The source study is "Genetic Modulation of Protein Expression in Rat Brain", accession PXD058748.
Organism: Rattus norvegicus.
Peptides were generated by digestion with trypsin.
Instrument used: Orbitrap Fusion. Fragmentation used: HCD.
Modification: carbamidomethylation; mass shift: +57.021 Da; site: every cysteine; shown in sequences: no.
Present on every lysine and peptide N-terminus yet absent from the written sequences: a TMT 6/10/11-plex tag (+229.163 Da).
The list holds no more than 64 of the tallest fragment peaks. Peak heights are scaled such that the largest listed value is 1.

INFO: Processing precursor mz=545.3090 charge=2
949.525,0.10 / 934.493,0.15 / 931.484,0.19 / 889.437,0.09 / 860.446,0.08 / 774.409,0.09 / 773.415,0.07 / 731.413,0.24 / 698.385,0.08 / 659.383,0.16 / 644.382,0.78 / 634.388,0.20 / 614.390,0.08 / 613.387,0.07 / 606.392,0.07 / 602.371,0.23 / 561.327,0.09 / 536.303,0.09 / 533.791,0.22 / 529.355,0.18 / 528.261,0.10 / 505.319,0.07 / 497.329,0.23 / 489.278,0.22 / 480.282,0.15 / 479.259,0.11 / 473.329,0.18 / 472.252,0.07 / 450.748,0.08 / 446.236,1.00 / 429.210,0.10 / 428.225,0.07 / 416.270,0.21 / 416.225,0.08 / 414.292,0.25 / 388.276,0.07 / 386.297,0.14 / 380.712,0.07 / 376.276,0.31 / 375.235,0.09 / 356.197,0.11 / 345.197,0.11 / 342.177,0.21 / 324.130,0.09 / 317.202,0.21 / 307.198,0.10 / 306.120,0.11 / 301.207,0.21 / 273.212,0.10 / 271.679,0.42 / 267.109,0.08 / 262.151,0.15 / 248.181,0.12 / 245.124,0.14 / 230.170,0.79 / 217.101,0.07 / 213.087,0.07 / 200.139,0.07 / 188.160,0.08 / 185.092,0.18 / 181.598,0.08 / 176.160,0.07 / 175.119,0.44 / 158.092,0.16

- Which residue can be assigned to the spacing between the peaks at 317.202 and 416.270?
  The match is valine (V): gap 99.068, residue mass 99.068.

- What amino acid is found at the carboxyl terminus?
  R (arginine).

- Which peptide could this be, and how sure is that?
  SVLDSPSR
Match probability: 99%

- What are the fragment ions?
  - y1-NH3, 158.092
- y1, 175.119
- intact tag, 230.170
- y2-NH3, 245.124
- y2, 262.151
- b1, 317.202
- y3-NH3, 342.177
- a2, 388.276
- b2, 416.270
- y4-H2O, 428.225
- y4-NH3, 429.210
- y4, 446.236
- b3, 529.355
- precursor-H2O²⁺, 536.303
- b4, 644.382
- b5, 731.413
- y7, 773.415

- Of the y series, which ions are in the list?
  y1, y2, y4 and y7.

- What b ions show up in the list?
  b1, b2, b3, b4 and b5.

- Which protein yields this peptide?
  Dystrobrevin (Dtnb, A0A0G2JVM6), residues 360 to 367.